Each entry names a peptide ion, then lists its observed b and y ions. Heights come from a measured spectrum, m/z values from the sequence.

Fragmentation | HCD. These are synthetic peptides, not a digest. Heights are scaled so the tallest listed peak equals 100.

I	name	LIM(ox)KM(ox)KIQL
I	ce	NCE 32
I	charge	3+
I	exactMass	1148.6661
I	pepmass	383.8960
Mass | INTENSITY | assignment
:-: | :-: | :-:
132.102 | 100 | y1
227.175 | 39 | b2
260.160 | 28 | y2
374.211 | 34 | b3
389.222 | 39 | b6^2+
462.256 | 39 | y7^2+
501.340 | 21 | y4
648.375 | 29 | y5
776.470 | 29 | y6
777.436 | 12 | b6
//

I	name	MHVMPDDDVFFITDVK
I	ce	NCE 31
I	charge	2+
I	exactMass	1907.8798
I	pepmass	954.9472
Mass | INTENSITY | assignment
:-: | :-: | :-:
147.113 | 6 | y1
246.181 | 10 | y2
269.107 | 84 | b2
361.208 | 2 | y3
368.175 | 100 | b3
462.256 | 9 | y4
499.216 | 19 | b4
575.340 | 6 | y5
667.781 | 2 | b11^2+
722.408 | 5 | y6
869.477 | 4 | y7
889.427 | 4 | y15^2+
968.545 | 2 | y8
1040.418 | 3 | b9
1083.572 | 2 | y9
1187.486 | 2 | b10
1198.599 | 2 | y10
1313.626 | 2 | y11
1334.554 | 1 | b11
1410.679 | 36 | y12
1447.638 | 2 | b12
1541.719 | 18 | y13
1640.788 | 12 | y14
//

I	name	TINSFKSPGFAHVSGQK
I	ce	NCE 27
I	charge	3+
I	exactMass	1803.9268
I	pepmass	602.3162
Mass | INTENSITY | assignment
:-: | :-: | :-:
147.113 | 12 | y1
215.139 | 28 | b2
328.180 | 13 | y6^2+
329.182 | 7 | b3
332.193 | 2 | y3
363.698 | 8 | y7^2+
416.214 | 3 | b4
419.225 | 14 | y4
437.233 | 2 | y8^2+
514.270 | 11 | y10^2+
518.293 | 13 | y5
557.786 | 13 | y11^2+
575.798 | 2 | b11^2+
621.833 | 18 | y12^2+
644.328 | 14 | b12^2+
655.352 | 14 | y6
693.862 | 8 | b13^2+
695.367 | 12 | y13^2+
726.389 | 7 | y7
737.378 | 4 | b14^2+
738.883 | 21 | y14^2+
765.889 | 2 | b15^2+
778.409 | 6 | b7
795.905 | 100 | y15^2+
829.918 | 10 | b16^2+
852.447 | 2 | y16^2+
873.458 | 1 | y8
930.479 | 3 | y9
932.484 | 4 | b9
1027.532 | 12 | y10
1079.552 | 2 | b10
1114.564 | 10 | y11
1150.589 | 5 | b11
1242.659 | 1 | y12
//

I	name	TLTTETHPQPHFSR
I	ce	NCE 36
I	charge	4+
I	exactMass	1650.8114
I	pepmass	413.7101
Mass | INTENSITY | assignment
:-: | :-: | :-:
175.119 | 8 | y1
215.139 | 12 | b2
262.151 | 8 | y2
273.643 | 8 | y4^2+
322.169 | 11 | y5^2+
335.839 | 2 | y8^3+
369.521 | 1 | y9^3+
409.219 | 25 | y3
434.725 | 17 | y7^2+
464.230 | 2 | b12^3+
503.254 | 8 | y8^2+
546.278 | 13 | y4
553.778 | 2 | y9^2+
618.299 | 4 | y10^2+
643.331 | 94 | y5
668.823 | 4 | y11^2+
771.390 | 8 | y6
868.442 | 100 | y7
1005.501 | 3 | y8
//

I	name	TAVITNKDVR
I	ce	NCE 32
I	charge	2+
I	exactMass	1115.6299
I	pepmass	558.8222
Mass | INTENSITY | assignment
:-: | :-: | :-:
173.092 | 56 | b2
175.119 | 15 | y1
272.160 | 42 | b3
274.187 | 100 | y2
316.180 | 1 | y5^2+
366.704 | 7 | y6^2+
385.245 | 3 | b4
389.214 | 6 | y3
423.246 | 16 | y7^2+
472.780 | 22 | y8^2+
486.292 | 2 | b5
508.298 | 6 | y9^2+
517.309 | 5 | y4
631.352 | 20 | y5
732.400 | 83 | y6
843.457 | 19 | b8
845.484 | 63 | y7
944.552 | 29 | y8
1015.589 | 2 | y9
//

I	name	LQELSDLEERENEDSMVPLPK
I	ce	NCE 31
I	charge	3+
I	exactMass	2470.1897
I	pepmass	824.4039
Mass | INTENSITY | assignment
:-: | :-: | :-:
147.113 | 10 | y1
242.150 | 41 | b2
244.166 | 100 | y2
357.250 | 4 | y3
371.193 | 24 | b3
454.302 | 37 | y4
553.371 | 3 | y5
707.853 | 1 | y12^2+
771.443 | 5 | y7
772.375 | 4 | y13^2+
836.896 | 3 | y14^2+
886.470 | 3 | y8
893.438 | 8 | y15^2+
894.400 | 2 | b15^2+
928.462 | 1 | b8
950.951 | 5 | y16^2+
994.467 | 17 | y17^2+
1051.010 | 11 | y18^2+
1115.531 | 16 | y19^2+
1129.556 | 2 | y10
//

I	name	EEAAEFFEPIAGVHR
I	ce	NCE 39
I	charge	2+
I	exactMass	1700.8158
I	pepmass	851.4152
Mass | INTENSITY | assignment
:-: | :-: | :-:
175.119 | 42 | y1
259.092 | 41 | b2
312.178 | 14 | y2
330.130 | 29 | b3
375.224 | 1 | y7^2+
401.167 | 8 | b4
411.246 | 3 | y3
468.268 | 13 | y4
530.209 | 3 | b5
539.305 | 18 | y5
652.389 | 5 | y6
749.442 | 100 | y7
878.484 | 25 | y8
1025.553 | 33 | y9
1172.621 | 25 | y10
1301.664 | 10 | y11
1372.701 | 6 | y12
1443.738 | 2 | y13
//

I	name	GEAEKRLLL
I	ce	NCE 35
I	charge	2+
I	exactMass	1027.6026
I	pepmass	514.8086
Mass | INTENSITY | assignment
:-: | :-: | :-:
132.102 | 11 | y1
187.071 | 88 | b2
245.186 | 11 | y2
258.108 | 25 | b3
321.737 | 9 | y5^2+
336.177 | 9 | b6^2+
386.258 | 9 | y6^2+
387.151 | 4 | b4
392.719 | 11 | b7^2+
421.777 | 73 | y7^2+
449.261 | 21 | b8^2+
486.298 | 14 | y8^2+
514.371 | 33 | y4
642.466 | 81 | y5
671.347 | 12 | b6
771.509 | 60 | y6
784.431 | 11 | b7
842.546 | 100 | y7
897.515 | 5 | b8
//

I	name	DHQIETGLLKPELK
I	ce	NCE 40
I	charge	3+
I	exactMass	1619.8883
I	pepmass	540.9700
Mass | INTENSITY | assignment
:-: | :-: | :-:
147.113 | 35 | y1
243.650 | 1 | y4^2+
253.093 | 100 | b2
260.197 | 54 | y2
307.697 | 2 | y5^2+
362.667 | 1 | b6^2+
364.239 | 2 | y6^2+
381.152 | 68 | b3
389.239 | 4 | y3
449.292 | 3 | y8^2+
486.292 | 97 | y4
494.236 | 33 | b4
499.816 | 3 | y9^2+
564.337 | 3 | y10^2+
614.387 | 24 | y5
623.278 | 16 | b5
724.326 | 4 | b6
727.471 | 16 | y6
781.348 | 17 | b7
840.555 | 4 | y7
894.432 | 9 | b8
897.577 | 7 | y8
998.624 | 5 | y9
1007.516 | 4 | b9
1127.667 | 4 | y10
//

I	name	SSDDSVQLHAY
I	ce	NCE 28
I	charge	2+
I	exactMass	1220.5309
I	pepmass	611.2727
Mass | INTENSITY | assignment
:-: | :-: | :-:
175.071 | 100 | b2
182.081 | 27 | y1
253.118 | 13 | y2
290.098 | 31 | b3
316.164 | 1 | y5^2+
365.698 | 1 | y6^2+
390.177 | 97 | y3
405.125 | 42 | b4
409.214 | 18 | y7^2+
466.727 | 1 | y8^2+
485.217 | 2 | b9^2+
492.157 | 21 | b5
503.261 | 50 | y4
524.241 | 4 | y9^2+
567.757 | 7 | y10^2+
591.226 | 7 | b6
631.320 | 78 | y5
719.284 | 2 | b7
730.388 | 43 | y6
817.420 | 52 | y7
832.368 | 1 | b8
932.447 | 44 | y8
969.427 | 4 | b9
1047.474 | 69 | y9
1134.506 | 6 | y10
//